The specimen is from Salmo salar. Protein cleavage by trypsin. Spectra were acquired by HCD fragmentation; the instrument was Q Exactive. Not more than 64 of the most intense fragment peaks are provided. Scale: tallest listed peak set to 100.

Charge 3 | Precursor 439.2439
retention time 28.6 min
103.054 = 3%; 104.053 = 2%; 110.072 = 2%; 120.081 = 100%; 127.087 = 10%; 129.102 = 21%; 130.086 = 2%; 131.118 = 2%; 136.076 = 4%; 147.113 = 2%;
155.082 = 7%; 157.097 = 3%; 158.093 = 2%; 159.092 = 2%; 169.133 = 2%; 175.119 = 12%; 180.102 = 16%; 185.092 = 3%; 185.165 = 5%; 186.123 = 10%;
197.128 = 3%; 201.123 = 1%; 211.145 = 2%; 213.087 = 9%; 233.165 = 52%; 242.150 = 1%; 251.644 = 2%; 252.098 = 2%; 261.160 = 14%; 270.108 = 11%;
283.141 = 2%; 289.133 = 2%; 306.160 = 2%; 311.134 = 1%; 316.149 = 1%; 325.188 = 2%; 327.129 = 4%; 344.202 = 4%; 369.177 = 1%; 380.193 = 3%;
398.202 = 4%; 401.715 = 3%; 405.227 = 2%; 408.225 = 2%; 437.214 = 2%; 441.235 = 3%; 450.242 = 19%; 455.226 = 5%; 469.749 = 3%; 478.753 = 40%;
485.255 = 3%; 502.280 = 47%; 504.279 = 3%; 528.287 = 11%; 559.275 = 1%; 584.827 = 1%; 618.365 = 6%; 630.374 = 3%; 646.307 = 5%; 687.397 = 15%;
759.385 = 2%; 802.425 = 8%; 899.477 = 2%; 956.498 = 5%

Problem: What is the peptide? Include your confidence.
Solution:
  FLVGPDGKPVMR	very strong

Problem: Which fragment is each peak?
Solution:
175.12: y1
306.16: y2
405.23: y3
502.28: y4
251.64: y4^2
630.37: y5
687.40: y6
344.20: y6^2
802.43: y7
401.72: y7^2
899.48: y8
450.24: y8^2
956.50: y9
478.75: y9^2
528.29: y10^2
584.83: y11^2
261.16: b2
158.09: y1-NH3
289.13: y2-NH3
485.26: y4-NH3
441.24: y8-H2O^2
469.75: y9-H2O^2
233.17: a2
127.09: internal GP-CO
129.10: internal VG-CO
155.08: internal GP
157.10: internal VG
169.13: internal PV-CO
185.09: internal PD-CO
186.12: internal GK
197.13: internal PV
213.09: internal PD
270.11: internal GPD
327.13: internal GPDG
369.18: internal VGPD
398.20: internal PDGK
104.05: M immonium
120.08: F immonium

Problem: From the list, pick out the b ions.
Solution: b2.

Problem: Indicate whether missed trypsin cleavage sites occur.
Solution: No missed sites.

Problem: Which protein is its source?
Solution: Glutathione peroxidase (gpx3, A0A1S3SWV1), residues 187 to 198.